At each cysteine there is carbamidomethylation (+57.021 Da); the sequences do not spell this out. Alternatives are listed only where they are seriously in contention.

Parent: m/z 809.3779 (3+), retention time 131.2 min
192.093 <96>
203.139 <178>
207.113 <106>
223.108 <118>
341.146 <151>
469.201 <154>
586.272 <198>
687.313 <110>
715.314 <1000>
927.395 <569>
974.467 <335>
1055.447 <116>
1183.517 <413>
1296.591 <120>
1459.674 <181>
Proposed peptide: NRWEEPDQQLYNVEATSYAL (confidence 90%)
Modified residues: none
Formula: C107H156N28O37
Calculated monoisotopic mass: 2425.1186 Da
Precursor mass error: -2.8 ppm
Neutral mass: 2425.112 Da
Order not fixed by the main ion series: N1-E4, P6-D7, N12-Y18, A19-L20
Fragment matches:
- 203.139: y2
- 586.272: b4
- 715.314: b5
- 927.395: b7
- 1055.447: b8
- 1183.517: b9
- 1296.591: b10
- 1459.674: b11
- 341.146: internal-PDQ
- 469.201: internal-PDQQ

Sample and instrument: Proteolytic enzyme: trypsin. Instrument used: Q Exactive Plus.